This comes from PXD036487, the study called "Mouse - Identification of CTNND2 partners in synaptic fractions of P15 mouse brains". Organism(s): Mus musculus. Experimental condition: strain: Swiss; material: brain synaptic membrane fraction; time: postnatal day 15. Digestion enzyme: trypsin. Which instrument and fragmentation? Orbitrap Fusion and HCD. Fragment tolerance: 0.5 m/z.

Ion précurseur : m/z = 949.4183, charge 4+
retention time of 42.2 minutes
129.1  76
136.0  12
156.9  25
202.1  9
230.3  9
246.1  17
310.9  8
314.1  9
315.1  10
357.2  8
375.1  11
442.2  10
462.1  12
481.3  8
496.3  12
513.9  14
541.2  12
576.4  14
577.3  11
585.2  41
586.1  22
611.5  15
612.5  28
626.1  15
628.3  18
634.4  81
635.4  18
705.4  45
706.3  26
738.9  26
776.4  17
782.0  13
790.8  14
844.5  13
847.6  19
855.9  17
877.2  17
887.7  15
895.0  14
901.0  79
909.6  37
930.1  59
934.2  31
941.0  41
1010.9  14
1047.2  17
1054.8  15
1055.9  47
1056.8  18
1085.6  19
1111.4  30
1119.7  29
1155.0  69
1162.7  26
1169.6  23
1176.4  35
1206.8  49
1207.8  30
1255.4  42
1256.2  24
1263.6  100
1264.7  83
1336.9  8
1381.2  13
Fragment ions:
y2 +AR: 246.1
y3 +E: 375.1
y6 +GAM: 634.4
y7 +A: 705.4
y8 +A: 776.4
y17^2: 877.2
y18^2 +N: 934.2
y21^2 +ENQ: 1119.7
y23^2 +SS: 1206.8
y24^2 +N: 1263.6
y26^3 +GV: 895.0
b5: 541.2
b6 +S: 628.3
b12: 1169.6
b12^2: 585.2
b21^2: 1085.6
y3-H2O: 357.2
b3 or b6^2: 315.1
y6 iso1: 635.4
y7 iso1: 706.3
Candidate: DAKPESPSEGNGVNSSENQNQEHAGPVEEAAGAMEAR picked at isotope +1 (55%); alternatively DAKPESPSEGN[Deamidated]GVNSSENQNQEHAGPVEEAAGAMEAR (15%); alternatively DAKPESPSEGNGVN[Deamidated]SSENQNQEHAGPVEEAAGAMEAR (10%)